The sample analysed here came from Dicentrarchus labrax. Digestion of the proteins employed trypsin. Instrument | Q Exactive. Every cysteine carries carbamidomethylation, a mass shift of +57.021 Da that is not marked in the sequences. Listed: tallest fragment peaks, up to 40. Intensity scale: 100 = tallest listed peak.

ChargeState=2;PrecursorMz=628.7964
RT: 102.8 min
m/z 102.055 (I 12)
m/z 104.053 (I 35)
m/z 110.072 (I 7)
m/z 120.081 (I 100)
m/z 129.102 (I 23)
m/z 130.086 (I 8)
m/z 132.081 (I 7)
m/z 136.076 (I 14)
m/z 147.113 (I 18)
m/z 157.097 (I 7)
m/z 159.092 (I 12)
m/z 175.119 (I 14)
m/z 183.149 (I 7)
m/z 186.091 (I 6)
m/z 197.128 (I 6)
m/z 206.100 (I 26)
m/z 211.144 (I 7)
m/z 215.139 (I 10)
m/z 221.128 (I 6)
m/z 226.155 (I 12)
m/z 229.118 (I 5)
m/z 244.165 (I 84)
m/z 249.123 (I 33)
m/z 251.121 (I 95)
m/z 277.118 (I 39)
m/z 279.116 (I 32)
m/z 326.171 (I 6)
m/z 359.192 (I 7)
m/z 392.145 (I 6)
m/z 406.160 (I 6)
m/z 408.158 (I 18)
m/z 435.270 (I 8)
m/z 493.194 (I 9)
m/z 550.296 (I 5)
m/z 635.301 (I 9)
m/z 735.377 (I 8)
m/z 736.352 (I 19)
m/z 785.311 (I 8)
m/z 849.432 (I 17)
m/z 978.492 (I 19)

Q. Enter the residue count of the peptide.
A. 10 residues.

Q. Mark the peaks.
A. y1 147.113, y2 244.165, y3 359.192, y5 635.301, y6 736.352, y7 849.432, b2 279.116, b3 408.158, y1-18 129.102, y1-17 130.086, y2-18 226.155, a2 251.121, internal-IT-18 197.128, internal-IT 215.139, internal-TF-28 221.128, internal-TF 249.123, internal-FED 392.145, internal-TFED 493.194, E immonium 102.055, M immonium 104.053, F immonium 120.081

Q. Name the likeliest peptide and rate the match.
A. MFEITFEDPK (99%)
Apparently also in the isolation window: FEELNADLFR (2+), giving y1 175.119, b2 277.118, b3 406.160, y3 435.270, y4 550.296, y6 735.377